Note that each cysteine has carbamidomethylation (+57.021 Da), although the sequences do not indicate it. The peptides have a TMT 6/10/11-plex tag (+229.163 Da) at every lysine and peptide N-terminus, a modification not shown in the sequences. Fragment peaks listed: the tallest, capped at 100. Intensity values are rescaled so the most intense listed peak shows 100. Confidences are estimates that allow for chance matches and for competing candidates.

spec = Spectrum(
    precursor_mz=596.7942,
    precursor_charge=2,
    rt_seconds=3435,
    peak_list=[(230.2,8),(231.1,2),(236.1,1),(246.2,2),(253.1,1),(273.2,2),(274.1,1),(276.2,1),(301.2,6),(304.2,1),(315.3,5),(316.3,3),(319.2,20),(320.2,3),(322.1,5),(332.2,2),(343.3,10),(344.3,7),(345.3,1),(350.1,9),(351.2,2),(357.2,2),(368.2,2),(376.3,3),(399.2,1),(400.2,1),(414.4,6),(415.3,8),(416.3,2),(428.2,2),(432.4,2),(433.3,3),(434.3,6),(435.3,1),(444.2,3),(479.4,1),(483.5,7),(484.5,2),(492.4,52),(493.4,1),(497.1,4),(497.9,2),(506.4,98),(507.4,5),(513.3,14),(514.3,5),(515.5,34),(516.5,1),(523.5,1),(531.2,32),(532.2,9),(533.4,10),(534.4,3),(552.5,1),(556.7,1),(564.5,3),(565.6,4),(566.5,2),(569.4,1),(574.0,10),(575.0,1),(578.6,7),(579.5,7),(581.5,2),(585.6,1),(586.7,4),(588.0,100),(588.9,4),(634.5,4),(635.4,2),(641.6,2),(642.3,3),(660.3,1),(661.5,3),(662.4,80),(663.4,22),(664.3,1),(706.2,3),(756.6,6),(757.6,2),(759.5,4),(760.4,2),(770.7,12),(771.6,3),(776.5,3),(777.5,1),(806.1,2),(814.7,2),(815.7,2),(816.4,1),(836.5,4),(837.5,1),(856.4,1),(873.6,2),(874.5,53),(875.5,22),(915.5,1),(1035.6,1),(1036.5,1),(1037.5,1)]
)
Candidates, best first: {"GFVEPDHY": 0.98}
PTMs: only the fixed ones; Formula: C53[13C]4H78N11[15N]O16; Calculated monoisotopic mass: 1191.5763 Da; Precursor mass error: -2.1 ppm; Cleavages seen: 5 of 7; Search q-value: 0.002; Cleavage: one end was not made by the enzyme
Ions assigned:
319.2,y2+
531.2,y4+
533.4,b3+
662.4,b4+
759.5,b5+
874.5,b6+
506.4,b7++
301.2,y2-H2O+
513.3,y4-H2O+
642.3,y5-H2O+
515.5,b3-H2O+
588.0,parent-H2O++
514.3,y4-H2O+ isotope
516.5,b3-H2O+ isotope
532.2,y4+ isotope
534.4,b3+ isotope
663.4,b4+ isotope
760.4,b5+ isotope
875.5,b6+ isotope

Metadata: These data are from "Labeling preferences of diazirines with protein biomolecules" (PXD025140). The sample comes from Homo sapiens. Sample details: strain: SK-N-SH; material: cells; extract: streptavidin enrichment of probe-labelled proteins, tryptic peptides; fraction: fraction 2. Digestion: trypsin. Fragmentation by CID; spectra measured on Orbitrap Fusion. MS2 resolution: low (0.5 m/z tolerance).